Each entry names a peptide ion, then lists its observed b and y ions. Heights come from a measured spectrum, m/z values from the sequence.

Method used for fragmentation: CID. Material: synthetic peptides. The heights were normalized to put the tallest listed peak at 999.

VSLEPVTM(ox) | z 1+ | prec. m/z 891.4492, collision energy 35
mz 267.101 abund 70 <y2>
mz 429.234 abund 40 <b4>
mz 463.222 abund 999 <y4>
mz 526.287 abund 30 <b5>
mz 592.265 abund 70 <y5>
mz 625.356 abund 210 <b6>
mz 705.349 abund 80 <y6>
mz 726.403 abund 180 <b7>
mz 792.381 abund 20 <y7>

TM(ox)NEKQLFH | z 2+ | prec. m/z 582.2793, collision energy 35
mz 249.090 abund 122 <b2>
mz 272.648 abund 10 <y4^2>
mz 303.145 abund 296 <y2>
mz 336.695 abund 10 <y5^2>
mz 363.133 abund 20 <b3>
mz 401.216 abund 31 <y6^2>
mz 416.229 abund 112 <y3>
mz 431.210 abund 10 <b7^2>
mz 458.238 abund 153 <y7^2>
mz 492.176 abund 173 <b4>
mz 504.745 abund 31 <b8^2>
mz 531.755 abund 133 <y8^2>
mz 544.288 abund 112 <y4>
mz 620.271 abund 41 <b5>
mz 672.383 abund 265 <y5>
mz 748.329 abund 92 <b6>
mz 801.425 abund 92 <y6>
mz 861.413 abund 265 <b7>
mz 915.468 abund 377 <y7>
mz 1008.482 abund 999 <b8>

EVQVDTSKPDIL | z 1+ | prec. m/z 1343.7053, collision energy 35
mz 456.245 abund 90 <b4>
mz 457.266 abund 110 <y4>
mz 571.272 abund 170 <b5>
mz 585.361 abund 330 <y5>
mz 672.393 abund 470 <y6>
mz 759.352 abund 519 <b7>
mz 773.440 abund 579 <y7>
mz 887.447 abund 220 <b8>
mz 888.467 abund 430 <y8>
mz 984.500 abund 310 <b9>
mz 987.536 abund 220 <y9>
mz 1099.527 abund 879 <b10>
mz 1115.594 abund 80 <y10>
mz 1212.611 abund 999 <b11>
mz 1214.663 abund 190 <y11>

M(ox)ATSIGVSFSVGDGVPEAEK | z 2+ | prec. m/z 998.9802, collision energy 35
mz 320.127 abund 10 <b3>
mz 347.193 abund 40 <y3>
mz 476.235 abund 10 <y4>
mz 520.244 abund 20 <b5>
mz 573.288 abund 999 <y5>
mz 577.265 abund 10 <b6>
mz 672.356 abund 30 <y6>
mz 676.333 abund 40 <b7>
mz 729.378 abund 190 <y7>
mz 763.365 abund 20 <b8>
mz 839.420 abund 20 <y17^2>
mz 844.405 abund 130 <y8>
mz 889.944 abund 40 <y18^2>
mz 901.426 abund 480 <y9>
mz 910.434 abund 40 <b9>
mz 1087.527 abund 310 <y11>
mz 1096.534 abund 50 <b11>
mz 1153.556 abund 30 <b12>
mz 1234.595 abund 190 <y12>
mz 1268.583 abund 110 <b13>
mz 1321.627 abund 619 <y13>
mz 1325.604 abund 30 <b14>
mz 1420.695 abund 90 <y14>
mz 1424.673 abund 599 <b15>
mz 1477.717 abund 470 <y15>
mz 1590.801 abund 60 <y16>
mz 1650.768 abund 50 <b17>
mz 1677.833 abund 60 <y17>
mz 1721.805 abund 30 <b18>
mz 1850.848 abund 40 <b19>

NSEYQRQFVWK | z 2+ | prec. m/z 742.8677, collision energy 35
mz 331.125 abund 50 <b3>
mz 333.192 abund 320 <y2>
mz 432.261 abund 80 <y3>
mz 453.707 abund 40 <b7^2>
mz 494.188 abund 10 <b4>
mz 496.277 abund 10 <y7^2>
mz 527.241 abund 60 <b8^2>
mz 577.809 abund 310 <y8^2>
mz 579.329 abund 70 <y4>
mz 622.247 abund 10 <b5>
mz 642.330 abund 90 <y9^2>
mz 669.815 abund 160 <b10^2>
mz 685.846 abund 130 <y10^2>
mz 707.388 abund 40 <y5>
mz 778.348 abund 50 <b6>
mz 863.489 abund 70 <y6>
mz 906.406 abund 70 <b7>
mz 991.547 abund 60 <y7>
mz 1053.475 abund 200 <b8>
mz 1152.543 abund 999 <b9>
mz 1154.611 abund 110 <y8>
mz 1283.653 abund 20 <y9>
mz 1338.623 abund 250 <b10>

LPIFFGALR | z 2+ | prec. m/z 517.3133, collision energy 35
mz 211.144 abund 140 <b2>
mz 324.228 abund 70 <b3>
mz 359.240 abund 30 <y3>
mz 412.245 abund 40 <y7^2>
mz 416.262 abund 190 <y4>
mz 460.771 abund 999 <y8^2>
mz 471.297 abund 70 <b4>
mz 563.330 abund 330 <y5>
mz 618.365 abund 50 <b5>
mz 710.398 abund 460 <y6>
mz 823.482 abund 280 <y7>
mz 920.535 abund 50 <y8>

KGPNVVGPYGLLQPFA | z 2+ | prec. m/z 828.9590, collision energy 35
mz 237.123 abund 20 <y2>
mz 334.176 abund 400 <y3>
mz 456.751 abund 20 <b9^2>
mz 462.235 abund 50 <y4>
mz 496.288 abund 40 <b5>
mz 541.803 abund 30 <b11^2>
mz 575.319 abund 40 <y5>
mz 595.356 abund 100 <b6>
mz 598.345 abund 70 <b12^2>
mz 652.378 abund 30 <b7>
mz 662.375 abund 70 <b13^2>
mz 688.403 abund 70 <y6>
mz 710.901 abund 110 <b14^2>
mz 745.424 abund 50 <y7>
mz 749.430 abund 120 <b8>
mz 784.435 abund 280 <b15^2>
mz 908.488 abund 10 <y8>
mz 912.494 abund 40 <b9>
mz 969.515 abund 20 <b10>
mz 1005.540 abund 30 <y9>
mz 1062.562 abund 90 <y10>
mz 1082.599 abund 80 <b11>
mz 1161.630 abund 20 <y11>
mz 1195.683 abund 220 <b12>
mz 1323.742 abund 999 <b13>
mz 1471.794 abund 120 <y14>

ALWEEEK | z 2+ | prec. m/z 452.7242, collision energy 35
mz 185.128 abund 210 <b2>
mz 276.155 abund 20 <y2>
mz 360.664 abund 160 <y5^2>
mz 371.208 abund 40 <b3>
mz 405.198 abund 20 <y3>
mz 417.206 abund 30 <y6^2>
mz 500.250 abund 10 <b4>
mz 534.241 abund 100 <y4>
mz 629.293 abund 20 <b5>
mz 720.320 abund 999 <y5>
mz 758.336 abund 20 <b6>

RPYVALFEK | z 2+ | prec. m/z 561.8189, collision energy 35
mz 254.161 abund 50 <b2>
mz 258.650 abund 260 <b4^2>
mz 276.155 abund 130 <y2>
mz 350.711 abund 40 <b6^2>
mz 417.224 abund 30 <b3>
mz 423.224 abund 270 <y3>
mz 424.245 abund 130 <b7^2>
mz 483.768 abund 40 <y8^2>
mz 488.766 abund 70 <b8^2>
mz 516.293 abund 110 <b4>
mz 536.308 abund 80 <y4>
mz 587.330 abund 260 <b5>
mz 607.345 abund 80 <y5>
mz 700.414 abund 939 <b6>
mz 706.413 abund 30 <y6>
mz 847.482 abund 899 <b7>
mz 869.477 abund 60 <y7>
mz 966.529 abund 240 <y8>
mz 976.525 abund 999 <b8>

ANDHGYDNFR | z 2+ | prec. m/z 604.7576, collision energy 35
mz 175.119 abund 16 <y1>
mz 186.087 abund 16 <b2>
mz 301.114 abund 31 <b3>
mz 322.187 abund 78 <y2>
mz 387.146 abund 94 <b7^2>
mz 436.230 abund 921 <y3>
mz 438.173 abund 297 <b4>
mz 454.704 abund 999 <y7^2>
mz 495.195 abund 281 <b5>
mz 512.218 abund 484 <y8^2>
mz 517.702 abund 47 <b9^2>
mz 551.257 abund 562 <y4>
mz 569.239 abund 297 <y9^2>
mz 658.258 abund 297 <b6>
mz 714.321 abund 297 <y5>
mz 771.342 abund 952 <y6>
mz 773.285 abund 624 <b7>
mz 887.328 abund 47 <b8>
mz 908.401 abund 219 <y7>
mz 1023.428 abund 78 <y8>
mz 1034.396 abund 62 <b9>

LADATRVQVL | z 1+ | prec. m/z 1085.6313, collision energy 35
mz 614.398 abund 10 <y5>
mz 628.341 abund 70 <b6>
mz 715.446 abund 20 <y6>
mz 727.410 abund 20 <b7>
mz 786.483 abund 999 <y7>
mz 855.468 abund 60 <b8>
mz 901.510 abund 70 <y8>
mz 954.537 abund 140 <b9>
mz 972.547 abund 230 <y9>

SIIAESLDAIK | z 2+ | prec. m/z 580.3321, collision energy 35
mz 201.123 abund 300 <b2>
mz 260.197 abund 50 <y2>
mz 314.207 abund 280 <b3>
mz 331.234 abund 60 <y3>
mz 385.245 abund 180 <b4>
mz 446.261 abund 270 <y4>
mz 480.274 abund 729 <y9^2>
mz 514.287 abund 180 <b5>
mz 536.816 abund 40 <y10^2>
mz 559.345 abund 140 <y5>
mz 601.319 abund 60 <b6>
mz 646.377 abund 390 <y6>
mz 714.403 abund 80 <b7>
mz 775.420 abund 440 <y7>
mz 829.430 abund 70 <b8>
mz 846.457 abund 759 <y8>
mz 900.467 abund 50 <b9>
mz 959.541 abund 999 <y9>
mz 1013.551 abund 330 <b10>